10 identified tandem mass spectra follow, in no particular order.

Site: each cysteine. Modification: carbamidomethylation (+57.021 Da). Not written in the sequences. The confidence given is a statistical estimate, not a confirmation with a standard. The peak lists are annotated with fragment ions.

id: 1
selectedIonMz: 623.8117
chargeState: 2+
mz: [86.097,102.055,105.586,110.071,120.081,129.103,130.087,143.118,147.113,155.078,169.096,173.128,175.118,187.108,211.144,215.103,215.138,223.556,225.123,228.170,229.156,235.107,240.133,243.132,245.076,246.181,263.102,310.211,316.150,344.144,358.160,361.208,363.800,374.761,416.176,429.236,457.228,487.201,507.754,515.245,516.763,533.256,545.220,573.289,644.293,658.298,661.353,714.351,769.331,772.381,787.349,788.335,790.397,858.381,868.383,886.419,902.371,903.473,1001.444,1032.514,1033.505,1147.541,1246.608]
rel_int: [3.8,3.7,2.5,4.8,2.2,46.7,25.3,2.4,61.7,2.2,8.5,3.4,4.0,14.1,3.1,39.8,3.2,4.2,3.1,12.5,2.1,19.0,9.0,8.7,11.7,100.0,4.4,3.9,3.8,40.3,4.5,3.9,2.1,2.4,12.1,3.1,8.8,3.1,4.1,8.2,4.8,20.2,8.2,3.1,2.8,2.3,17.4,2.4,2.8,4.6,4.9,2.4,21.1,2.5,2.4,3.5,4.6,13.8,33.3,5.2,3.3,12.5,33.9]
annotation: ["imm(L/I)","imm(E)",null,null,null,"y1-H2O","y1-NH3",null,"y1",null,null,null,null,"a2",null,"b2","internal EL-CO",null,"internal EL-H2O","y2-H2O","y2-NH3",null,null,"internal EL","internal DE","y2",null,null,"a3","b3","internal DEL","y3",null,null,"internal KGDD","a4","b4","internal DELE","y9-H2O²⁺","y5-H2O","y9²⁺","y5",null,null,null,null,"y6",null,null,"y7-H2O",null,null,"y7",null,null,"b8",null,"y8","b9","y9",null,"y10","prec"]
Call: VDELEKGDDVK 99%
Modified residues: none
Matched intensity: 83%
Bonds covered: 9 of 10
Measured neutral mass: 1245.609 Da

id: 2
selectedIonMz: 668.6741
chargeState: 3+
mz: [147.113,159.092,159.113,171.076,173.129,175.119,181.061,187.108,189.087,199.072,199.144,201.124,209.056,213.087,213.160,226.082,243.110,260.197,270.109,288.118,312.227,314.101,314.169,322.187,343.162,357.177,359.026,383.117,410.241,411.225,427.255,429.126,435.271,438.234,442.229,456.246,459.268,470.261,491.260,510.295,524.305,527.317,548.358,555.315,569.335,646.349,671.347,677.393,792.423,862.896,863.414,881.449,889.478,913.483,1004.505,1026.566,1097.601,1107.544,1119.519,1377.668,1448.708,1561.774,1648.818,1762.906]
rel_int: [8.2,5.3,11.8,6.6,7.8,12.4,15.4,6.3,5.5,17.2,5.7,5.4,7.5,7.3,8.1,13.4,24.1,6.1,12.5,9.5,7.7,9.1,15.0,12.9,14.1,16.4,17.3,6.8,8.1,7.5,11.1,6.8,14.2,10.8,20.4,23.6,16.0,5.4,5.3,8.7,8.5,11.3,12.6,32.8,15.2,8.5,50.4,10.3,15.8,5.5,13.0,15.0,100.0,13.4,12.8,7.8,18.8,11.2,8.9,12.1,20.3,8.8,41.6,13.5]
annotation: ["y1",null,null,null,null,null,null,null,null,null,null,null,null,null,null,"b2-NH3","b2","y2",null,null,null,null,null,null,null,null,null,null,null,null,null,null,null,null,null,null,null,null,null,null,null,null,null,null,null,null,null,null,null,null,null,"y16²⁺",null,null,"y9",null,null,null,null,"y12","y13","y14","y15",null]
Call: NQISLAEMITDRDEGALK 90%
Modified residues: none
Matched intensity: 18%
Bonds covered: 8 of 17
Measured neutral mass: 2003.000 Da

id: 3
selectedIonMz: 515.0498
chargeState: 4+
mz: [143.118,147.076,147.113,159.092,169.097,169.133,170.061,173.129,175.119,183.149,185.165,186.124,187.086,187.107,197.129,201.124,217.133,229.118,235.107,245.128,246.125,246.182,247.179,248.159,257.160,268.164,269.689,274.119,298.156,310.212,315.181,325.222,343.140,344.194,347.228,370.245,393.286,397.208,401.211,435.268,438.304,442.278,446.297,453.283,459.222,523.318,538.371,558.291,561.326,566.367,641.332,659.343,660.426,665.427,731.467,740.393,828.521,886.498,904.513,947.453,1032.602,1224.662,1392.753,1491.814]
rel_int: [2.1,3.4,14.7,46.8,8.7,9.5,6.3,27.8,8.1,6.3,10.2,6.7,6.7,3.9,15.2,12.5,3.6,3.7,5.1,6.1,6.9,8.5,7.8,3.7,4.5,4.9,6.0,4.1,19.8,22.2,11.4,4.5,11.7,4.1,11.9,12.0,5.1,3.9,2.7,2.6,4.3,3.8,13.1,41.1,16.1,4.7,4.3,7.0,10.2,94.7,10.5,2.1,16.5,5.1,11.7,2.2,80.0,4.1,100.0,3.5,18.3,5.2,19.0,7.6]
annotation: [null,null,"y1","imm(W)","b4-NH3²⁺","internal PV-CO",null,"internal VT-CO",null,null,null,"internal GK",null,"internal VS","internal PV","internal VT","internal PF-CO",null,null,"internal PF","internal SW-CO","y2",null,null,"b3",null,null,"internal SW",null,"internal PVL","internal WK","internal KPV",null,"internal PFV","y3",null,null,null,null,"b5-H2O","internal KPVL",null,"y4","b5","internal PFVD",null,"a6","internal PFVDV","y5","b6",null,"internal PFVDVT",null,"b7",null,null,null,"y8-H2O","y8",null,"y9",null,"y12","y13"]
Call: AGKPVLVSSWKPFVDVTVK 99%
Modified residues: none
Matched intensity: 69%
Bonds covered: 11 of 18
Measured neutral mass: 2056.170 Da

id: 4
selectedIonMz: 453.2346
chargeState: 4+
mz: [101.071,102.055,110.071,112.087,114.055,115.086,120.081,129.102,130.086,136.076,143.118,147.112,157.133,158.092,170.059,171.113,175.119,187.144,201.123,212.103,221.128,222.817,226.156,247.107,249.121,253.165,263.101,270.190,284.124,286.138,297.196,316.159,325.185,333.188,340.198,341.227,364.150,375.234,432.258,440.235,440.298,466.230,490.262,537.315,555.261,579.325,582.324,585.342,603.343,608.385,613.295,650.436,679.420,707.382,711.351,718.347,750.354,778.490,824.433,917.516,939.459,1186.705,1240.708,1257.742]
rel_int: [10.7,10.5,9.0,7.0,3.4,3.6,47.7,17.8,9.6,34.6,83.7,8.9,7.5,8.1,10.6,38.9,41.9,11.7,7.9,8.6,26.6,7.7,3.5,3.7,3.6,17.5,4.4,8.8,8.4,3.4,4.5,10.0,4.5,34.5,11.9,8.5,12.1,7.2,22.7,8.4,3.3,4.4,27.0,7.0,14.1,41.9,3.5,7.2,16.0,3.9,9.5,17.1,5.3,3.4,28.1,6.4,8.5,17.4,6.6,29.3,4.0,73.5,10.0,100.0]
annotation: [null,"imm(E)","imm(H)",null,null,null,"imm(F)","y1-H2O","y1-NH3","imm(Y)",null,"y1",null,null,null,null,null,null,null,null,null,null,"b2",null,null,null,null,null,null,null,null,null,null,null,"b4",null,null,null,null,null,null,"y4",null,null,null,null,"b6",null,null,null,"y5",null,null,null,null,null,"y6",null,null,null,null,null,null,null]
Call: KPGGIEYTTIHFFGDK 90%
Modified residues: none
Matched intensity: 17%
Bonds covered: 7 of 15
Measured neutral mass: 1808.909 Da

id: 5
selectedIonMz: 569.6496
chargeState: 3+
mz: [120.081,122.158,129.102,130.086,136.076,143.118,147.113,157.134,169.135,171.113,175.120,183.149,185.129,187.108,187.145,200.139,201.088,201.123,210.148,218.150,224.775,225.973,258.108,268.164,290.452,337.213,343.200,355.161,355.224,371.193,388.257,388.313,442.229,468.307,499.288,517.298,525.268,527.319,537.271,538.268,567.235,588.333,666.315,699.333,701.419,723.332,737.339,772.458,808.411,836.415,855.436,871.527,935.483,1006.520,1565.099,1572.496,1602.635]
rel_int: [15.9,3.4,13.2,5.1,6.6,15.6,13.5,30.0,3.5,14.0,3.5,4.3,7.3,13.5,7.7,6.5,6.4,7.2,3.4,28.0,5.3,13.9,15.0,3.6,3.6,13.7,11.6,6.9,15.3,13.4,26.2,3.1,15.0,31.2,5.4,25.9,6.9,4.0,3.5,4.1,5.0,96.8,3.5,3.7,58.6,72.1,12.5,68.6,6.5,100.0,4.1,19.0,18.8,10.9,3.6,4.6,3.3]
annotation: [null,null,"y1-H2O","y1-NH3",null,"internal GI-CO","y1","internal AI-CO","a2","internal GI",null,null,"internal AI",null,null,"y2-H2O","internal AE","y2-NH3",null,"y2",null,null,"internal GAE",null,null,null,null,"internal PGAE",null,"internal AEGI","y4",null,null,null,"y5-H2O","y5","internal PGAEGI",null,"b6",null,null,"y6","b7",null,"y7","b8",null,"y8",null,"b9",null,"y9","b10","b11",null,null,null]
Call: VPDPGAEGIVAIAEGIAK 99%
Modified residues: none
Matched intensity: 76%
Bonds covered: 11 of 17
Measured neutral mass: 1705.927 Da

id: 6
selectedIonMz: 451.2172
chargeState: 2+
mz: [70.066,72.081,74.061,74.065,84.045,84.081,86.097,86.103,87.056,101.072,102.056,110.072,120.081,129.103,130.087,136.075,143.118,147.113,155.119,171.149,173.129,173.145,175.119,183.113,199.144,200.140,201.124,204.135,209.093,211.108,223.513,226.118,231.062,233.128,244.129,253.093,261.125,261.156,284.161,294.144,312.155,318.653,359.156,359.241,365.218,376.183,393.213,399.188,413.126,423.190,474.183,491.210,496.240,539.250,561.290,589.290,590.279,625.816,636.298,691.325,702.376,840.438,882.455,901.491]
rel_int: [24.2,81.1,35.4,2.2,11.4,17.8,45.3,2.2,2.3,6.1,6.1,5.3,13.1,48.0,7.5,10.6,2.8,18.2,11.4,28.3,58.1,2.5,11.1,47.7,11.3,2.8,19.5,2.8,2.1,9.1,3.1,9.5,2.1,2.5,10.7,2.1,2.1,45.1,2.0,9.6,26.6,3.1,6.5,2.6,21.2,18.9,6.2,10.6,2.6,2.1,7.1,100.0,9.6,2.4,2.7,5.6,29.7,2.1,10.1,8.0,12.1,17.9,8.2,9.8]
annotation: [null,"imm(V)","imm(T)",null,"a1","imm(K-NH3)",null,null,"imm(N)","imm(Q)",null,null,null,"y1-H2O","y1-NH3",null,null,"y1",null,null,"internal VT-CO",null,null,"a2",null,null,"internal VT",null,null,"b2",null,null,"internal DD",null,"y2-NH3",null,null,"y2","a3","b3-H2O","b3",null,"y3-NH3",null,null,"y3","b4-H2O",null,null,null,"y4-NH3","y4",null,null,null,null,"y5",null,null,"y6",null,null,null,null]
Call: (pyro)-QVTVDDNK 99%
Modified residues: cyclisation to pyroglutamate on the N-terminus
Matched intensity: 66%
Bonds covered: 6 of 7
Measured neutral mass: 900.420 Da

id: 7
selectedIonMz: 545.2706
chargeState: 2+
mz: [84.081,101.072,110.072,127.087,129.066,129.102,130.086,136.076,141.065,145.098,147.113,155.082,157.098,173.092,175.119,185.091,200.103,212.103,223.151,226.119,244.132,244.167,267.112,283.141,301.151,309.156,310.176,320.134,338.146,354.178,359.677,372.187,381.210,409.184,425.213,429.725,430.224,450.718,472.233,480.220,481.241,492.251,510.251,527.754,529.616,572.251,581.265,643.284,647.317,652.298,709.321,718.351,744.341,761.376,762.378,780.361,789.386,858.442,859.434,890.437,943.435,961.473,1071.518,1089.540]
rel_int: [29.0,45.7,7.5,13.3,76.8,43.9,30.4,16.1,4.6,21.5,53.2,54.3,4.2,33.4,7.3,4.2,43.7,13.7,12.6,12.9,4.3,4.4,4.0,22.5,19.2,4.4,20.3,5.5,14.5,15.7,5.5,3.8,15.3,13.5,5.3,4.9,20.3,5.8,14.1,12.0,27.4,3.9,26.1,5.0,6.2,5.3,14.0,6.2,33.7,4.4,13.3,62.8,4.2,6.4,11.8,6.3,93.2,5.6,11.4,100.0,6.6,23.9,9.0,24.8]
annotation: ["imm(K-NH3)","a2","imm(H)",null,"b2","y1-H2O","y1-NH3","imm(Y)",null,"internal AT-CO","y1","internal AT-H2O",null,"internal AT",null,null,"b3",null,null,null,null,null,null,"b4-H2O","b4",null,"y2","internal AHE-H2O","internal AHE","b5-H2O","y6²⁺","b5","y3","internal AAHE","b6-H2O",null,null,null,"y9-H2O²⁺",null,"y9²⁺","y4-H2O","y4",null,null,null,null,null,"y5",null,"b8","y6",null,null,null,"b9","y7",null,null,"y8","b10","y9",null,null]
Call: GAATAAHEAYK 99%
Modified residues: none
Matched intensity: 80%
Bonds covered: 9 of 10
Measured neutral mass: 1088.527 Da

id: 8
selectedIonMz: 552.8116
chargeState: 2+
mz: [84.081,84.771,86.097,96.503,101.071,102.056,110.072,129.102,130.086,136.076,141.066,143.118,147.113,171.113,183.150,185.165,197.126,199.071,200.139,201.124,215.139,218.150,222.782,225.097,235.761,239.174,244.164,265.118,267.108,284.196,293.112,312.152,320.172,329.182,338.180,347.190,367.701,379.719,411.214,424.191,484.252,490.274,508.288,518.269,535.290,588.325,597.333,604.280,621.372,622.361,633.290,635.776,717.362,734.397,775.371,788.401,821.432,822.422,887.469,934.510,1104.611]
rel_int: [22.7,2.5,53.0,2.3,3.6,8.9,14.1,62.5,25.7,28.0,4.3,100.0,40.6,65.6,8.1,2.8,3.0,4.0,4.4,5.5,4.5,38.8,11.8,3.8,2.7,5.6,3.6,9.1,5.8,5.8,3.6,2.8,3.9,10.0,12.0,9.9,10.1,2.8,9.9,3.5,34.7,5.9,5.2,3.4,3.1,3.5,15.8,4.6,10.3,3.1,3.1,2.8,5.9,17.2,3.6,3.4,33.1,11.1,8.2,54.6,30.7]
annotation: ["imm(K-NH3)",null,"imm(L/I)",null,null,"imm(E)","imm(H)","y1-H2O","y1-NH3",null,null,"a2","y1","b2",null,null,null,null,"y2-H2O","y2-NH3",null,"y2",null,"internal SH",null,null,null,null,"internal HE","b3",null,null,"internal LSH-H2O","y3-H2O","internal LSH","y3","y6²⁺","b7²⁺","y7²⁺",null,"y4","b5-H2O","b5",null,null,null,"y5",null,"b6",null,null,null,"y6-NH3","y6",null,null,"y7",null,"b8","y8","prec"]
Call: AVLSHIHEAK 99%
Modified residues: none
Matched intensity: 83%
Bonds covered: 8 of 9
Measured neutral mass: 1103.609 Da

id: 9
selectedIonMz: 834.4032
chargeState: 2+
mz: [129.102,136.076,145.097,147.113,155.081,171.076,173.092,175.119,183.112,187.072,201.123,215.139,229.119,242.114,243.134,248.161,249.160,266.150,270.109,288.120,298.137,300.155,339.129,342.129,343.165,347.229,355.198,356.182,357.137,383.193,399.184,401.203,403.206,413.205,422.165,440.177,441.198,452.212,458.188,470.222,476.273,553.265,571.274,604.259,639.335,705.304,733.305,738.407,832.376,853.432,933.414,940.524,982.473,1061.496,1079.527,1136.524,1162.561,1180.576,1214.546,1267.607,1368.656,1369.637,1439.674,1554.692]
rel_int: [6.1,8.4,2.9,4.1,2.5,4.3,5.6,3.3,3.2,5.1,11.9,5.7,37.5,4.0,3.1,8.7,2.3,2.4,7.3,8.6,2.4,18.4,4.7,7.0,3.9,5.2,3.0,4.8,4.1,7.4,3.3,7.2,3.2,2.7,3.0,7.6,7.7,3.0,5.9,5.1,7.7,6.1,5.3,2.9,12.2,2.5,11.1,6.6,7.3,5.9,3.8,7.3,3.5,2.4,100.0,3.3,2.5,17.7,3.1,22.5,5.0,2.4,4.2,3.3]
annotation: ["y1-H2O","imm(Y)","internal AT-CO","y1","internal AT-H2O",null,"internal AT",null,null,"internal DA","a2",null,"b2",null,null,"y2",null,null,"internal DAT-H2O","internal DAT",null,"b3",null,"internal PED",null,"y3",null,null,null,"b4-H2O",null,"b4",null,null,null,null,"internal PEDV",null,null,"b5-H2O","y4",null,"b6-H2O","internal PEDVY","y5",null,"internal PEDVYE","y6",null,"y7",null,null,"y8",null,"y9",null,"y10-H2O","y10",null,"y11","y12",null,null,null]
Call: IDATSTPEDVYEVTK 99%
Modified residues: none
Matched intensity: 75%
Bonds covered: 13 of 14
Measured neutral mass: 1666.792 Da

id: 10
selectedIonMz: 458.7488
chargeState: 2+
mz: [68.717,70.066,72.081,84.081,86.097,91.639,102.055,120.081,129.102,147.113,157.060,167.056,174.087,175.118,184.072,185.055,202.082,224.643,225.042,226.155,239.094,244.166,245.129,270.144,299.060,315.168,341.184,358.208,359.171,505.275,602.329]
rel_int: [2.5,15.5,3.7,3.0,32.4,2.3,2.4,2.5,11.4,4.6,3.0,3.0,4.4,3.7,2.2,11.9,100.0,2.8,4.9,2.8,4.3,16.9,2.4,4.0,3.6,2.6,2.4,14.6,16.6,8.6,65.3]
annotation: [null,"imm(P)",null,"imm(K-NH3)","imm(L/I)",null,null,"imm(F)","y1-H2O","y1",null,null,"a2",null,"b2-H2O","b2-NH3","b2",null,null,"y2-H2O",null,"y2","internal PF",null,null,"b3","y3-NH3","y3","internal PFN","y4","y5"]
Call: SNIPFNPK 99%
Modified residues: none
Matched intensity: 89%
Bonds covered: 6 of 7
Measured neutral mass: 915.483 Da

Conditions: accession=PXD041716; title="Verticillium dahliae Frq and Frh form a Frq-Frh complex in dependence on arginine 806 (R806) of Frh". The sample is from Verticillium dahliae JR2. Proteolysis: trypsin. Tandem mass spectra were obtained on Q Exactive HF. Multiply charged fragments may be listed at their singly charged m/z, since the data were charge-deconvoluted.